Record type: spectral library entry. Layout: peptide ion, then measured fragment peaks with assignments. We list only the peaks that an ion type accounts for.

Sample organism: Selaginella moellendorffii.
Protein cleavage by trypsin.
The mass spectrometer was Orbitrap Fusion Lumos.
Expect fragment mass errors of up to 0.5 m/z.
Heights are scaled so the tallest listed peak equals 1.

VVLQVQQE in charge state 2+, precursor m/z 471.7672
276.2: 0.09 "y2+"
387.3: 0.07 "y3-NH3+"
404.2: 0.16 "y3+"
440.4: 0.32 "b4+"
462.5: 1.00 "parent-H2O++"
503.4: 0.22 "y4+"
539.4: 0.27 "b5+"
540.5: 0.12 "b5+ M+1"
614.4: 0.10 "y5-NH3+"
667.5: 0.30 "b6+"
668.5: 0.16 "b6+ M+1"
795.6: 0.23 "b7+"
796.7: 0.12 "b7+ M+1"
Match confidence: fairly high, 95%

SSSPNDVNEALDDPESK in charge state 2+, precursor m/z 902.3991
460.3: 0.18 "y4+"
669.4: 0.11 "b7-H2O+"
690.4: 0.24 "y6+"
772.1: 1.00 "y14++"
801.5: 0.13 "b8+"
815.5: 0.23 "y15++"
857.4: 0.14 "y8-NH3+"
874.3: 0.61 "y8+"
1117.8: 0.34 "y10+"
1118.8: 0.22 "y10+ M+1"
Match confidence: high, 99%

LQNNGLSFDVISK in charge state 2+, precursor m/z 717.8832
661.6: 0.11 "y12++"
708.7: 1.00 "y6+"
795.7: 0.22 "y7+"
965.8: 0.13 "y9+"
1088.7: 0.08 "b10+"
1193.8: 0.43 "y11+"
1194.8: 0.18 "y11+ M+1"
Match confidence: high, 99%

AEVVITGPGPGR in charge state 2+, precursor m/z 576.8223
300.2: 0.11 "b3+"
329.3: 0.09 "y3+"
399.4: 0.16 "b4+"
400.5: 0.06 "b4+ M+1"
477.1: 0.40 "y10++"
483.4: 0.51 "y5+"
494.4: 0.07 "b5-H2O+"
512.5: 0.43 "b5+"
513.5: 0.13 "b5+ M+1"
540.4: 1.00 "y6+"
568.1: 0.75 "parent-H2O++"
613.5: 0.51 "b6+"
614.6: 0.19 "b6+ M+1"
641.5: 0.69 "y7+"
642.5: 0.26 "y7+ M+1"
652.5: 0.13 "b7-H2O+"
670.5: 0.27 "b7+"
671.5: 0.12 "b7+ M+1"
754.6: 0.47 "y8+"
755.7: 0.15 "y8+ M+1"
806.6: 0.13 "b9-H2O+"
824.7: 0.10 "b9+"
853.6: 0.26 "y9+"
952.7: 0.08 "y10+"
Match confidence: high, 99%